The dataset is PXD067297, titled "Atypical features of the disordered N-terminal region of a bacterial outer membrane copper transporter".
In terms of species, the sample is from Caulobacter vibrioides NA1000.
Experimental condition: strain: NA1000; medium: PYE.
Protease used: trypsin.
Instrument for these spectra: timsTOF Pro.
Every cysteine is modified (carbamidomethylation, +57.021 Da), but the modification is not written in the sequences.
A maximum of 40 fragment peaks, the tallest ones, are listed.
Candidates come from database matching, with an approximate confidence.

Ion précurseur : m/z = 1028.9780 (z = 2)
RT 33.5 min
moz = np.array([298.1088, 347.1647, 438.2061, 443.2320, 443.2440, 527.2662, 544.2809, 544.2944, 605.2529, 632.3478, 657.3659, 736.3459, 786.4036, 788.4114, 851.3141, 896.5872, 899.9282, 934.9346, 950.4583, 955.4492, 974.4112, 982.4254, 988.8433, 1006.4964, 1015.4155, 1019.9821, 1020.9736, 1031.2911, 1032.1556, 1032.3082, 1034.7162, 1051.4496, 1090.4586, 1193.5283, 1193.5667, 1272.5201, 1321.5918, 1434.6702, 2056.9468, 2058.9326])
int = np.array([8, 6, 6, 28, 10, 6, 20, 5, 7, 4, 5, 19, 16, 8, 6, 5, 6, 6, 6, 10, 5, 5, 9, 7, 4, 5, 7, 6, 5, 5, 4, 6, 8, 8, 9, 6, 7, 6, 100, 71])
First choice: TSAYAELQ[Deamidated]GEGYEITPNGR (50%) or other (50%)
Identified fragments: 443.23 y4 | 544.28 y5 | 605.25 b6-18 | 657.37 y6 | 736.35 b7 | 786.40 y7 | 934.93 y17^2+ | 1006.50 y9 | 1051.45 b10 | 1090.46 b11-18 | 1321.59 y12 | 1434.67 y13